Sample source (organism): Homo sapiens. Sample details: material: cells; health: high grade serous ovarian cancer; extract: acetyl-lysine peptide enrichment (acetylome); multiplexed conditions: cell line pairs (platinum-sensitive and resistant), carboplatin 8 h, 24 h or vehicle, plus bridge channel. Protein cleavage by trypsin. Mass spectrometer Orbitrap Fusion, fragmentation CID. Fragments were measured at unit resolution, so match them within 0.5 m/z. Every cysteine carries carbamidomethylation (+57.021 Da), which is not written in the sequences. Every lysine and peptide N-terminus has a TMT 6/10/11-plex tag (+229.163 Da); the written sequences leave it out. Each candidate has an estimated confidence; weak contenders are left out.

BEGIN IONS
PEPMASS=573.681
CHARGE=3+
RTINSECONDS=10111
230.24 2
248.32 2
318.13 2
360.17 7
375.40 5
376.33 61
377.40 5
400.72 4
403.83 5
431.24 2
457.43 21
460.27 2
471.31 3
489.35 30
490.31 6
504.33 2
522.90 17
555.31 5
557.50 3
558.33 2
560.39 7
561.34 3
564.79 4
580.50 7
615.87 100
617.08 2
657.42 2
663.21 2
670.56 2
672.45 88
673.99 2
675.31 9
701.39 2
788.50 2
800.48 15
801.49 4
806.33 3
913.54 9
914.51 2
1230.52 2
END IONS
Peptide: PGGFLVIMDALK
Estimated probability: 99%
Bonds covered: 7 of 11
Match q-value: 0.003
Protein match: Nicotinamide N-methyltransferase (NNMT, P40261)
Residues: 189-200
Taxon: Homo sapiens
Stretches of unproven order: P1-L5
Labelled peaks:
b10^2+	615.87
b11^2+	672.45
y1	376.33
y2	489.35
b7^2+	457.43
b8^2+	522.90
b6	800.48
y4	675.31
b7	913.54
y3	560.39
b9^2+	580.50
y2 isotope	490.31
y1 isotope	377.40
y5^2+	403.83
b6^2+	400.72
b6 isotope	801.49
y3 isotope	561.34
y5	806.33
y2-H2O	471.31
y8-H2O^2+	557.50
b5	701.39
y4-H2O	657.42
y6^2+	460.27
b7 isotope	914.51